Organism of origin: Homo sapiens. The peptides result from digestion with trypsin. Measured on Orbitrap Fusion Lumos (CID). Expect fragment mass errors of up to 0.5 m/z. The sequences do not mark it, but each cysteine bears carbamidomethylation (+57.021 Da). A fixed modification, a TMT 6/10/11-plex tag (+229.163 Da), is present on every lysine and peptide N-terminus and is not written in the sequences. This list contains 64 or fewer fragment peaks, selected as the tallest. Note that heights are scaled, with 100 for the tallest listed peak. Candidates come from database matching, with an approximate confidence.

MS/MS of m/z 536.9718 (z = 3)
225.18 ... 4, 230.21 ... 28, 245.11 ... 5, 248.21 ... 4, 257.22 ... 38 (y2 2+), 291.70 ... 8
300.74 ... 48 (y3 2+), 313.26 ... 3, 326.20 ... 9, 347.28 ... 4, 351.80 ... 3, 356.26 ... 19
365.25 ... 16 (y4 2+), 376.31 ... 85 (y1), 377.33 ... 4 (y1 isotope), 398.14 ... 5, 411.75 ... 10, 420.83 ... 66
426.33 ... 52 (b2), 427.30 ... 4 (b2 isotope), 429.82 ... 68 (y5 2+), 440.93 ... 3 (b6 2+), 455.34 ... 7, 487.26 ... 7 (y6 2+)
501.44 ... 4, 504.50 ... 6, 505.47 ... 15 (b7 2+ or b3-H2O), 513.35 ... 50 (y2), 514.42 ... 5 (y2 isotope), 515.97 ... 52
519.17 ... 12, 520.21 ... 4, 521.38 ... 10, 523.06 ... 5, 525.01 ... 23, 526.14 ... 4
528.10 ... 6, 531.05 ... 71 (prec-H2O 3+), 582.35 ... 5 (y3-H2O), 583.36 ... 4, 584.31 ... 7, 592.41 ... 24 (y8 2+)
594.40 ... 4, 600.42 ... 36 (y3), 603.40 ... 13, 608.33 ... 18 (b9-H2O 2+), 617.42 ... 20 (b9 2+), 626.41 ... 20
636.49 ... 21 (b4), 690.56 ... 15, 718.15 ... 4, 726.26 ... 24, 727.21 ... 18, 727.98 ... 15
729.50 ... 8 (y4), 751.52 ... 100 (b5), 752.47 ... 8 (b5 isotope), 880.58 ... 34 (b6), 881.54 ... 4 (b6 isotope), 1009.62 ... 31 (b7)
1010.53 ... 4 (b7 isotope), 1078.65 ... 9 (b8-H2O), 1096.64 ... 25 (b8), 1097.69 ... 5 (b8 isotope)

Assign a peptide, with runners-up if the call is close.
  PVPLDEESHK 0.99

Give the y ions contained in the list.
y1, y2, y3, y4, y5, y6 and y8.

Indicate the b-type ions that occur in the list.
b2, b4, b5, b6, b7, b8 and b9.

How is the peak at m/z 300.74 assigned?
m/z 300.74 = y3 2+; the last 3 residues (SHK), charge 2+.

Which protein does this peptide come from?
Pleiotropic regulator 1 (PLRG1, O43660), residues 32 to 41.